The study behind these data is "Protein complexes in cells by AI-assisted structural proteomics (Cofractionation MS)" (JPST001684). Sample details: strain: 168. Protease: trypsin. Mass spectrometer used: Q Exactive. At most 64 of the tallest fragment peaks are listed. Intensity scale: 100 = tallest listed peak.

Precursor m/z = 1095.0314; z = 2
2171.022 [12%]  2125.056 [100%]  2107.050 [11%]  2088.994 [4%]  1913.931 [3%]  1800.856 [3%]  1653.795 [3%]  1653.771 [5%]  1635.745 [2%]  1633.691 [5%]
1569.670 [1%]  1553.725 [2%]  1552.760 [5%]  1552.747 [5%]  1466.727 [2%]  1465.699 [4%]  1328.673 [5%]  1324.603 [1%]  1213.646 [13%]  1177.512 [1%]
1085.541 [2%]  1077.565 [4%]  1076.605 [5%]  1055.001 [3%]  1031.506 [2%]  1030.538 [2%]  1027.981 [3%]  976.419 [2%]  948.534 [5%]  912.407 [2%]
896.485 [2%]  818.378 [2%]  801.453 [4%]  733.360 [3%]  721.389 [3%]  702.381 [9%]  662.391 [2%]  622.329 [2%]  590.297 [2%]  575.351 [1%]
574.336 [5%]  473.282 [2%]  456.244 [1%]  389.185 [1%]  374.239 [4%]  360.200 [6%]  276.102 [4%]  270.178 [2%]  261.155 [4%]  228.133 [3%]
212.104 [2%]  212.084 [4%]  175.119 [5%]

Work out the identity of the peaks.
- y1 +R, 175.119
- y3 +AN, 360.200
- y4 +I, 473.282
- y5 +T, 574.336
- y6 +Q, 702.381
- y7 +V, 801.453
- y8 +F, 948.534
- y9 +Q, 1076.605
- y10 +H, 1213.646
- y11 +D, 1328.673
- y12²⁺ +H, 733.360
- y13 +S, 1552.760
- y14 +T, 1653.795
- y15 +F, 1800.856
- y16 +L, 1913.931
- b3 +GAM[+15.9949], 276.102
- b4 +L, 389.185
- b9, 976.419
- b3-CH4SO, 212.104
- b12-CH4SO, 1324.603

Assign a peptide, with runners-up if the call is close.
GAM[+15.9949]LFTSHDHQFVQTIANR (0.99)

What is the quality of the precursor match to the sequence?
Referenced to the computed m/z of 1095.0315, the error is -0.1 ppm.